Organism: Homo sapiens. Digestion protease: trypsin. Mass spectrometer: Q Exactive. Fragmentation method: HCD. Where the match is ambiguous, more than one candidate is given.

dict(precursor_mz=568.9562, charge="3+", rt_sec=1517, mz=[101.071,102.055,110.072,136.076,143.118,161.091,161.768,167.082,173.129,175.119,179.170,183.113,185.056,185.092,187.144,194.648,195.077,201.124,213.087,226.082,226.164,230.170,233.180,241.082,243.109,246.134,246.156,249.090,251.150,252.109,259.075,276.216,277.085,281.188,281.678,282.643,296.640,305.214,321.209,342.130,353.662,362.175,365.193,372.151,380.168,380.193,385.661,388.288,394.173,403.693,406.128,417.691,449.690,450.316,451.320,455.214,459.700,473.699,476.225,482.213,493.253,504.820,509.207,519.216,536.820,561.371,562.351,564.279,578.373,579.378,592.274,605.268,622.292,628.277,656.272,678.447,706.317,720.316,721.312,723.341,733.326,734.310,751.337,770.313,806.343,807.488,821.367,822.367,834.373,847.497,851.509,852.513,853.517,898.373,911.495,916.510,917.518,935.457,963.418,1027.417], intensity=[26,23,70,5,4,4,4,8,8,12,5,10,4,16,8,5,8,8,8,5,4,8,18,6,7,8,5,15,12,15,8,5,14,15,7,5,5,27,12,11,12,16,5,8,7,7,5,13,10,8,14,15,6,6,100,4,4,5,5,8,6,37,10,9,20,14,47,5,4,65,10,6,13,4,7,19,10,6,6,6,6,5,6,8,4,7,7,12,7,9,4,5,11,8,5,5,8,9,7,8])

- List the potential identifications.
  M(+15.99)EELHNQEVQK(+304.21) [0.99]

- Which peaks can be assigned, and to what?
  y1 = 451.320; imm. H = 110.072; y2 = 579.378; y2-NH3 = 562.351; intact tag = 305.214; imm. Q = 101.071; imm. E = 102.055; y3 = 678.447; a2 = 249.090; b2 = 277.085; b3 = 406.128; y2-H2O = 561.371; b3-CH4SO = 342.130; b5-CH4SO = 592.274; b6-CH4SO = 706.317; internal HNQE = 509.207; b4 = 519.216; b6 = 770.313; b7 = 898.373; b2-H2O = 259.075; internal NQE = 372.151; b8 = 1027.417; b2-CH4SO = 213.087; b8-CH4SO = 963.418; y4 = 807.488; b7-CH4SO = 834.373; internal ELH = 380.193; y2-NH3 2+ = 281.678; b5 = 656.272; internal HNQ = 380.168; b7 2+ = 449.690; internal LHNQ = 493.253; internal LHN = 365.193; b6 2+ = 385.661; a5 = 628.277; b4-CH4SO = 455.214; y1 2+ = 226.164

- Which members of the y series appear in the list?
  y1, y2, y3 and y4.

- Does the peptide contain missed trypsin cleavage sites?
  The peptide contains none.